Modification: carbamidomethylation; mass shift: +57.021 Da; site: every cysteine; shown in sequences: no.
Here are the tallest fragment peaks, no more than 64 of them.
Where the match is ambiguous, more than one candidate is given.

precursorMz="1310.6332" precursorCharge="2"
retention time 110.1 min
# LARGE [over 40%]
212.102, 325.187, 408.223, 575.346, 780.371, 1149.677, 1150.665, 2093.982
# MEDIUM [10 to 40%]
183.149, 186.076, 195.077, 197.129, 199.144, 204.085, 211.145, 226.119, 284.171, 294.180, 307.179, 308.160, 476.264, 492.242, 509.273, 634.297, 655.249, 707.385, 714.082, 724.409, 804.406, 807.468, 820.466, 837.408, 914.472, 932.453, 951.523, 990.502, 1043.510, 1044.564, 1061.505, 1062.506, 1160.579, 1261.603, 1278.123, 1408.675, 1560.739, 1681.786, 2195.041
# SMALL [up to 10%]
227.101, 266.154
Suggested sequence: NPLTTPLSDCIFTVEGAGLTEEQK (prob. 99%)
Modifications: only the fixed ones; Chemical formula: C113H182N28O41S; Theoretical neutral mass: 2619.2738 Da; Error: -8.4 ppm; Bonds covered: 12 of 23; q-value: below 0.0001; Protein: Protein-glutamine gamma-glutamyltransferase 2 (TGM2, A0ABI7XYT1); Protein positions: 700-723; Measured neutral mass: 2619.252 Da; Order not shown by the fragments: N1-P2, P6-D9, C10-I11, G16-A17, G18-L19, T20-K24
Explained peaks: {"195.077": "b2-NH3", "212.102": "b2", "307.179": "b3-H2O", "308.160": "b3-NH3", "325.187": "b3", "408.223": "b4-H2O", "509.273": "b5-H2O", "634.297": "y5", "804.406": "y7", "914.472": "y9-H2O", "932.453": "y9", "1043.510": "y10-H2O", "1061.505": "y10", "1062.506": "y10 M+1", "1160.579": "y11", "1261.603": "y12", "1408.675": "y13", "1681.786": "y15", "2093.982": "y19", "2195.041": "y20"}

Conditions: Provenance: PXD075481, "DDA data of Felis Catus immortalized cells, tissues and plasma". Sample from Felis catus. Experimental condition: material: brain tissue; health: healthy. The proteins were cleaved with trypsin. Mass spectrometer: Q Exactive HF. Fragmentation method: HCD.